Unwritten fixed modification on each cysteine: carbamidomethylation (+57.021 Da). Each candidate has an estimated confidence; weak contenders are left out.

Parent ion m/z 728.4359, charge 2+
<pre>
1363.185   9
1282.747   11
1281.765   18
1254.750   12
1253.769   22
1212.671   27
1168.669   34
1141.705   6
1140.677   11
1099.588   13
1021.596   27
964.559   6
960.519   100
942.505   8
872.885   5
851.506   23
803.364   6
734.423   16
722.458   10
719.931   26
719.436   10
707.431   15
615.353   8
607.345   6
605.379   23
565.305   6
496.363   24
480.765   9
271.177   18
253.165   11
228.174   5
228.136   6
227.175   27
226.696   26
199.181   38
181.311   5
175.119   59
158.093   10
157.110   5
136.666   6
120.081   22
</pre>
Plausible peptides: {"LILRPEELGFLR": "near certain"}
Mods: none | Precursor mass error: -2.5 ppm | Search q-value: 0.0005 | Observed mass: 1454.857 Da | Cleavage: one end was not made by the enzyme | Residues whose order the peaks leave open: L3-R4, P5-E6, L8-G9
Fragment matches:
mz,ion
960.519,y8
175.119,y1
199.181,a2
1168.669,b10
227.175,b2
1212.671,y10-NH3
1021.596,b9
719.931,precursor-NH3(2+)
496.363,b4
605.379,y5
851.506,b7
120.081,Imm-F
1253.769,a11
271.177,y2-NH3
1281.765,b11
734.423,y6
1099.588,y9-NH3
1140.677,a10
722.458,b6
158.093,y1-NH3
719.436,precursor-H2O(2+)
480.765,y8(2+)
615.353,y10(2+)
942.505,y8-H2O
157.110,y1-H2O

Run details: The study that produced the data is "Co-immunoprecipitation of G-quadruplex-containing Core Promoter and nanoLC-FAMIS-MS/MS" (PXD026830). Derived from Homo sapiens. enzyme=trypsin. These are HCD spectra acquired on Orbitrap Exploris 480.